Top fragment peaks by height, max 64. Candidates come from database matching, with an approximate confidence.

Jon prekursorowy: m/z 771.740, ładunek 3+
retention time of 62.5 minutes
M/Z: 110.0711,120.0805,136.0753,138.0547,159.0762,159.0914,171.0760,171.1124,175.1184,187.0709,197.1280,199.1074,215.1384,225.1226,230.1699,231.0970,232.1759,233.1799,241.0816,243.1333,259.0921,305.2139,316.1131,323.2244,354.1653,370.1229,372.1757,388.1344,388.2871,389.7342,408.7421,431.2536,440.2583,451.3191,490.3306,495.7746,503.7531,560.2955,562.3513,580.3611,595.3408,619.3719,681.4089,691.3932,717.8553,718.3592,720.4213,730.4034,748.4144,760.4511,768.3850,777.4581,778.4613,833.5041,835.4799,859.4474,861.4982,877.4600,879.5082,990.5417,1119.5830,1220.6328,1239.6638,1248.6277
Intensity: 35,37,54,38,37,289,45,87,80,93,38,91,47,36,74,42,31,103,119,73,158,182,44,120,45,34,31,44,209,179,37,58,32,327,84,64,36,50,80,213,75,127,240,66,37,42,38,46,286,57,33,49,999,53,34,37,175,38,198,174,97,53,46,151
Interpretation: K[+304.2071]GEELEEEWTPTEK[+304.2071] - fairly confident, 95%
Mods: a TMTpro tag on K1 and a TMTpro tag on K14 | Chemical formula: C90[13C]14H163N19[15N]4O35 | Explained intensity: 81% | Backbone bonds with an ion: 12 of 13 | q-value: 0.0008 | From protein: Adipocyte enhancer-binding protein 1 (AEBP1, Q8IUX7) | Protein positions: 369-382 | Species: Homo sapiens | Measured neutral mass: 2312.198 Da | Order not fixed by the main ion series: K1-G2
Ion assignments:
159.0762  int(GE-CO)
159.0914  immonium W
171.1124  int(TP-CO)
187.0709  int(GE)
199.1074  int(TP)
215.1384  int(EL-CO)
225.1226  int(EL-H2O)
231.0970  int(TE)
241.0816  int(EE-H2O)
243.1333  int(EL)
259.0921  int(EE)
305.2139  cleaved tag
316.1131  int(GEE)
354.1653  int(EEL-H2O)
370.1229  int(EEE-H2O)
372.1757  int(EEL)
388.1344  int(EEE)
389.7342  y4(2+)
431.2536  b5(2+)
440.2583  y5(2+)
451.3191  y1
490.3306  b2
495.7746  b6(2+)
560.2955  b7(2+)
562.3513  y2-H2O
580.3611  y2
619.3719  b3
681.4089  y3
717.8553  b9(2+)
718.3592  b9(2+) 13C
720.4213  a4
730.4034  b4-H2O
748.4144  b4
760.4511  y4-H2O
768.3850  b10(2+)
778.4613  y4
833.5041  a5
861.4982  b5
879.5082  y5
990.5417  b6
1119.5830  b7
1220.6328  a8
1248.6277  b8

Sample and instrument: The analysed material came from Homo sapiens. Cleaved with trypsin. Acquisition details: instrument Orbitrap Exploris 480, fragmentation HCD.